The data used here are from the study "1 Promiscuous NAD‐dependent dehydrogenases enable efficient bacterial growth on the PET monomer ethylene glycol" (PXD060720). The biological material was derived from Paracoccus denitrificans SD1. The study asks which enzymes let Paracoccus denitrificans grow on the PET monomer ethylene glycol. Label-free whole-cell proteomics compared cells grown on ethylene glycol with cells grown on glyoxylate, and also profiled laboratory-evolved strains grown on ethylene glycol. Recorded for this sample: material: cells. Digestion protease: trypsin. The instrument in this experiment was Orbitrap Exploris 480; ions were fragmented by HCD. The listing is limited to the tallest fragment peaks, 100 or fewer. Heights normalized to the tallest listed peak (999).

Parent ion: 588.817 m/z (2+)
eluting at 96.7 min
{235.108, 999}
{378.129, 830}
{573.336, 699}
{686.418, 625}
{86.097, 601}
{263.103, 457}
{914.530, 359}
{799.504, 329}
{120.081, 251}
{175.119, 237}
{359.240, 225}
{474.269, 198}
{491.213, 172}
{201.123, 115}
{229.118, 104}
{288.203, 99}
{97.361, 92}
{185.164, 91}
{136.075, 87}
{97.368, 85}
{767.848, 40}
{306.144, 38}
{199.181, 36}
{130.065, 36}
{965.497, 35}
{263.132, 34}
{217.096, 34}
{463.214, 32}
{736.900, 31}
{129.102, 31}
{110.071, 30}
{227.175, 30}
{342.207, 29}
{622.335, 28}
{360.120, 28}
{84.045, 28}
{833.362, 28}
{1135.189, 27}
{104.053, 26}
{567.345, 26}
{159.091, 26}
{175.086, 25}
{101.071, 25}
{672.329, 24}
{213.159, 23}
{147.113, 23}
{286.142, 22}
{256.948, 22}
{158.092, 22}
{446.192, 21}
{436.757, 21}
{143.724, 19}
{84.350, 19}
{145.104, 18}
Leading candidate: DFDLIVDALR
Reliability: confident, 99%
Modifications: none; Formula: C53H85N13O17; Calculated monoisotopic mass: 1175.6186 Da; Backbone bonds with an ion: 8 of 9; Protein match: Urocanate hydratase (hutU, A1AZY3); Residues: 63-72; Order not shown by the fragments: D1-F2
What each peak is: 175.119 is y1, 288.203 is y2, 359.240 is y3, 474.269 is y4, 573.336 is y5, 686.418 is y6, 799.504 is y7, 914.530 is y8, 263.103 is b2, 378.129 is b3, 491.213 is b4, 158.092 is y1-NH3, 360.120 is b3-H2O, 235.108 is a2, 185.164 is IV-CO internal, 199.181 is LI-CO internal, 201.123 is DL-CO internal, 213.159 is IV internal, 227.175 is LI internal, 229.118 is DL internal, 286.142 is VDA internal, 86.097 is immonium L/I, 120.081 is immonium F